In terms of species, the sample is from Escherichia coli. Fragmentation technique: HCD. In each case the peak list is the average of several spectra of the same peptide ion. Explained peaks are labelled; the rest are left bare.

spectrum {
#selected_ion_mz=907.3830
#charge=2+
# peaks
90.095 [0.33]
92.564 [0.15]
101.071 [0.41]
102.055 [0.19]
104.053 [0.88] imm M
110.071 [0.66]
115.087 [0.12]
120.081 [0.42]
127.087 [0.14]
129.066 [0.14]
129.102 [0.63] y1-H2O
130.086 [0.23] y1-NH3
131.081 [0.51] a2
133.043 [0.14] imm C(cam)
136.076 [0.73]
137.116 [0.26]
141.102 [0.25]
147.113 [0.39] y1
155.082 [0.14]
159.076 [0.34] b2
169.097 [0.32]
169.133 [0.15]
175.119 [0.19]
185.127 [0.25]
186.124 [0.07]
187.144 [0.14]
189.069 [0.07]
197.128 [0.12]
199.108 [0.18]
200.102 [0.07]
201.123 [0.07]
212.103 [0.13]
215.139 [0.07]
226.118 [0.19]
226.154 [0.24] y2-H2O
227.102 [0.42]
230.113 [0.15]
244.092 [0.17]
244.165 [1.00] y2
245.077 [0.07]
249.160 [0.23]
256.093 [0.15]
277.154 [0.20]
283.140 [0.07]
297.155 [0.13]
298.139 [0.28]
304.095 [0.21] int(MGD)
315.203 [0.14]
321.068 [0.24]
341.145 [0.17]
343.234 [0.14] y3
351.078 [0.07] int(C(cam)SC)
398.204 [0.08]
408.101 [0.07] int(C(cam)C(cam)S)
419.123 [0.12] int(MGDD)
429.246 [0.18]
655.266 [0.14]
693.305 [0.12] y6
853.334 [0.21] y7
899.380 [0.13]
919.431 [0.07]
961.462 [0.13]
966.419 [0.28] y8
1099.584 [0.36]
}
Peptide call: SAMGDDGTILC(cam)C(cam)SCVPK (0.90)
Mods: carbamidomethylation on C11 and carbamidomethylation on C12 | Calculated mass: 1812.7515 Da | Share of listed intensity explained: 37% | Protein's organism: Escherichia coli